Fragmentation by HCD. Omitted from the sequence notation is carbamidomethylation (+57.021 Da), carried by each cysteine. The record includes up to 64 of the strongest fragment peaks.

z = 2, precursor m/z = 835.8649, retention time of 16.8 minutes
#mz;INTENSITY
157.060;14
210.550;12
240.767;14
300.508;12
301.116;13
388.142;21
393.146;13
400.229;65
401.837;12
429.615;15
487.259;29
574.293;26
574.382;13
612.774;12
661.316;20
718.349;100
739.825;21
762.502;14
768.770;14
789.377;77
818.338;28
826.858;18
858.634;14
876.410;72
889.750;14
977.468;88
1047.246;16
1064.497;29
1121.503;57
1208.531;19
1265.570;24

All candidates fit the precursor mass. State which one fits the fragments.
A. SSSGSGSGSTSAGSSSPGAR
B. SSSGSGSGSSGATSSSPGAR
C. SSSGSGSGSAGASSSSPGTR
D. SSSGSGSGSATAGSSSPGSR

A.

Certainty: 99%
Peak labels: y4 = 400.229; y5 = 487.259; y6 = 574.293; y7 = 661.316; y8 = 718.349; y9 = 789.377; y10 = 876.410; y11 = 977.468; y12 = 1064.497; y13 = 1121.503; y14 = 1208.531; y15 = 1265.570; y18-H2O++ = 739.825; b2-H2O = 157.060; b4-H2O = 301.116; b5-H2O = 388.142; parent-H2O++ = 826.858